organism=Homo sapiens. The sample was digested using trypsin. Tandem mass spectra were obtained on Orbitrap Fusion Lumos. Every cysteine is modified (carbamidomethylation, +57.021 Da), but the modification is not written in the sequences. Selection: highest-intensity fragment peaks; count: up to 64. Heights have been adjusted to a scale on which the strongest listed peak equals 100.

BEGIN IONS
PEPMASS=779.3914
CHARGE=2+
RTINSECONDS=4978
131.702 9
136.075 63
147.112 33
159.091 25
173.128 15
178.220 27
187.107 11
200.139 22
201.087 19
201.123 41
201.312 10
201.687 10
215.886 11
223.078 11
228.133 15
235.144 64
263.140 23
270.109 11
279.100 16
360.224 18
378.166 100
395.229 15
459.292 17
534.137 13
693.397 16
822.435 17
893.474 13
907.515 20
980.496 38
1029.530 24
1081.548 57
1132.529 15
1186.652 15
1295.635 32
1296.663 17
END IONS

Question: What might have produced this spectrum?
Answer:
- VYDVTSAESFVNVK - 99%

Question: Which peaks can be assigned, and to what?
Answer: 147.112 is y1; 360.224 is y3; 459.292 is y4; 693.397 is y6; 822.435 is y7; 893.474 is y8; 980.496 is y9; 1081.548 is y10; 1295.635 is y12; 263.140 is b2; 378.166 is b3; 235.144 is a2; 173.128 is int(VT-CO); 201.087 is int(AE); 201.123 is int(VT); 279.100 is int(YD); 136.075 is immonium Y